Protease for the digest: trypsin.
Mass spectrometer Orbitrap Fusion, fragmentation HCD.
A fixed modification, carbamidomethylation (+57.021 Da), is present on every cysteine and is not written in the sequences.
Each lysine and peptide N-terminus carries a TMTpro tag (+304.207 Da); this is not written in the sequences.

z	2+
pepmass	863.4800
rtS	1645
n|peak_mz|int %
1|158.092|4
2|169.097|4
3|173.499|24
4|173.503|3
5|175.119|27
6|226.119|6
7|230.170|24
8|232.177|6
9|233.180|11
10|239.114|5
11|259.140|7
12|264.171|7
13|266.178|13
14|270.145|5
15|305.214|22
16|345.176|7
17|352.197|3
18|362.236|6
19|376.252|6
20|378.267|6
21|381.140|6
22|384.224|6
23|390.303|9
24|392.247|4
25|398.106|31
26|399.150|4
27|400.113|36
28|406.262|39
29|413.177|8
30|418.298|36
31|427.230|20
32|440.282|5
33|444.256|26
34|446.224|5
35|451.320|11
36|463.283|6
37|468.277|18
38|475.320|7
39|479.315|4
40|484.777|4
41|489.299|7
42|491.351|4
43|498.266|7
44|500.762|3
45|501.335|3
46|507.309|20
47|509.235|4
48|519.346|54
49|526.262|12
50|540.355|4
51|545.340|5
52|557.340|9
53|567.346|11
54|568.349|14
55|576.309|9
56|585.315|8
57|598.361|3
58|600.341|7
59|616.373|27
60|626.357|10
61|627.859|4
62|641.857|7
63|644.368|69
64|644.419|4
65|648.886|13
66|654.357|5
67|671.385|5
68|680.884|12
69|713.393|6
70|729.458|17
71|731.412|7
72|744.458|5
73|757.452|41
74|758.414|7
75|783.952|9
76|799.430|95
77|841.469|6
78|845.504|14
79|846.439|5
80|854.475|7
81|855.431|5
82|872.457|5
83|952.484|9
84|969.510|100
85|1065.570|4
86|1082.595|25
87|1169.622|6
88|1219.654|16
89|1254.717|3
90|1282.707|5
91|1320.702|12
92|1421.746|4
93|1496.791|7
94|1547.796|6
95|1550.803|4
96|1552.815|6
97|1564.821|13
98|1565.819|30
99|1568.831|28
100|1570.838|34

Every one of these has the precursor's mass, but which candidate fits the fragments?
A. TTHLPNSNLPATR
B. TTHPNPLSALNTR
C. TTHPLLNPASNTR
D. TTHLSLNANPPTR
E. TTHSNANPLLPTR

Candidate A. A count of matched b and y ions gives 19 for A, 7 for B, 8 for C, 9 for D and 8 for E.

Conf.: secure, 99%
Identified fragments: 175.119 y1; 444.256 y4; 557.340 y5; 671.385 y6; 758.414 y7; 872.457 y8; 969.510 y9; 1082.595 y10; 1219.654 y11; 1320.702 y12; 406.262 b1; 507.309 b2; 644.368 b3; 757.452 b4; 484.777 b6 2+; 1169.622 b8; 585.315 b8 2+; 1282.707 b9; 641.857 b9 2+; 158.092 y1-NH3; 259.140 y2-NH3; 427.230 y4-NH3; 654.357 y6-NH3; 855.431 y8-NH3; 952.484 y9-NH3; 1065.570 y10-NH3; 489.299 b2-H2O; 626.357 b3-H2O; 576.309 b8-H2O 2+; 378.267 a1; 479.315 a2; 616.373 a3; 729.458 a4; 1254.717 a9; 854.475 precursor-H2O 2+; 169.097 int PA; 239.114 int TH; 270.145 int PAT; 352.197 int THL; 413.177 int PNSN; 526.262 int PNSNL; 305.214 tag ion